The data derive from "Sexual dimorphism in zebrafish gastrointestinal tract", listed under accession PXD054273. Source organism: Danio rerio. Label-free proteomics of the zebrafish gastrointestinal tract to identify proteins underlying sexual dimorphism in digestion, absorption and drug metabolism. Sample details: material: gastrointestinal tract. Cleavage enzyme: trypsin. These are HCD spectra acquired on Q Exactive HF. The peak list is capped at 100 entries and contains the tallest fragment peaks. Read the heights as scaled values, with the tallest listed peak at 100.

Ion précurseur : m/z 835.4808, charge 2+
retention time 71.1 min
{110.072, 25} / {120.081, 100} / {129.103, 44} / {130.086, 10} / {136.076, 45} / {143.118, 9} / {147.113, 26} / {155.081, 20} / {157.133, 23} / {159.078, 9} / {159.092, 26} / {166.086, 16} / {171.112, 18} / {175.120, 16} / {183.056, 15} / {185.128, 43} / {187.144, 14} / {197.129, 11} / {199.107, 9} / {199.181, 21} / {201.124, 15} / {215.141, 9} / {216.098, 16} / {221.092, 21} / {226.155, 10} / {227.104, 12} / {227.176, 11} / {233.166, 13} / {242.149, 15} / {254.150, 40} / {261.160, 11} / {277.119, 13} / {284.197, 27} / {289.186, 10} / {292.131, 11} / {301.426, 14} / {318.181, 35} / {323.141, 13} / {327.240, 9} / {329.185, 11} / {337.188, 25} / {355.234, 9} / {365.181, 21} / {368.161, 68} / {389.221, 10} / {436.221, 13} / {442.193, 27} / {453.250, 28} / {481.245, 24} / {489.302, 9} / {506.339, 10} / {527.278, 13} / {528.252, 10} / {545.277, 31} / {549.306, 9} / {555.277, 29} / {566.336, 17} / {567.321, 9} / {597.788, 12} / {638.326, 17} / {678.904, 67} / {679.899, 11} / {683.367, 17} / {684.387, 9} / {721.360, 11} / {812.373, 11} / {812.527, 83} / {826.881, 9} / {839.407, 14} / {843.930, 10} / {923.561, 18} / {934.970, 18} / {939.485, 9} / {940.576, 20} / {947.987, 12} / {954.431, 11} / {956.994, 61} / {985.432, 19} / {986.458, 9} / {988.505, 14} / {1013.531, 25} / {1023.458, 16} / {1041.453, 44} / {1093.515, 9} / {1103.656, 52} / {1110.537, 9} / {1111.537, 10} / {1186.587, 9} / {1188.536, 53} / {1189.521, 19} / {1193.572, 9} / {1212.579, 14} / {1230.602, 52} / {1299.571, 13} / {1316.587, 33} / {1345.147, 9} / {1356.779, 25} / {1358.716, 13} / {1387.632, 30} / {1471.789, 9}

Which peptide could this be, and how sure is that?
LAEPGVYQPLLSIAAK (confidence 99%)

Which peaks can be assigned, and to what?
129.103: y1-H2O
130.086: y1-NH3
136.076: imm(Y)
147.113: y1
157.133: a2
185.128: b2
201.124: y2-NH3
254.150: int. PGV
289.186: y3
489.302: y5
549.306: b6-H2O
567.321: b6
678.904: y13^2
812.527: y8
923.561: y9-NH3
940.576: y9
1103.656: y10
1356.779: y13

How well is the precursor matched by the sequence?
A theoretical m/z of 835.4798 puts the error at +1.2 ppm.

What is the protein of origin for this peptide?
Condensin complex subunit 1 (ncapd2, A0A8M1NUS6), residues 1242 to 1257.

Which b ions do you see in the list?
b2 and b6.